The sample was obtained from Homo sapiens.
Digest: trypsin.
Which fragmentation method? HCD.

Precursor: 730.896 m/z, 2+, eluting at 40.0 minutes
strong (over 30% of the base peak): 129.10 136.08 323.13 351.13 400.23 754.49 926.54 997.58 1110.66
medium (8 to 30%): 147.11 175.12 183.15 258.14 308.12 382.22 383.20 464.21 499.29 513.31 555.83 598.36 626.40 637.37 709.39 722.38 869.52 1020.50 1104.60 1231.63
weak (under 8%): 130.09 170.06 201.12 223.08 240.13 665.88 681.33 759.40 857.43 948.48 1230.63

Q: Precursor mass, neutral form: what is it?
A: Take the m/z, subtract 1.00728, multiply what remains by 2, and you get 1459.777 Da.

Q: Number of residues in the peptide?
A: The peptide is 13 residues long.

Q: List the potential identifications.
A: [Carbamyl]-SGYLAGDKLLPQR (confidence 0.99)

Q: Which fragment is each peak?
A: 175.12 -> y1; 400.23 -> y3; 513.31 -> y4; 626.40 -> y5; 754.49 -> y6; 869.52 -> y7; 926.54 -> y8; 997.58 -> y9; 499.29 -> y9^2; 1110.66 -> y10; 555.83 -> y10^2; 637.37 -> y11^2; 665.88 -> y12^2; 351.13 -> b3; 464.21 -> b4; 948.48 -> b9; 382.22 -> y3-H2O; 383.20 -> y3-NH3; 170.06 -> b2-H2O; 323.13 -> a3; 722.38 -> p-NH3^2; 136.08 -> immonium Y

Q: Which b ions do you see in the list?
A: b3, b4 and b9.

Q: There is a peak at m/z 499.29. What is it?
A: m/z 499.29 is labelled y9^2, which refers to the last 9 residues (AGDKLLPQR), charge 2+.

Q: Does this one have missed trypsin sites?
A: n = 1; after K8.

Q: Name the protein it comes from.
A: Moesin (MSN, P26038), residues 144 to 156.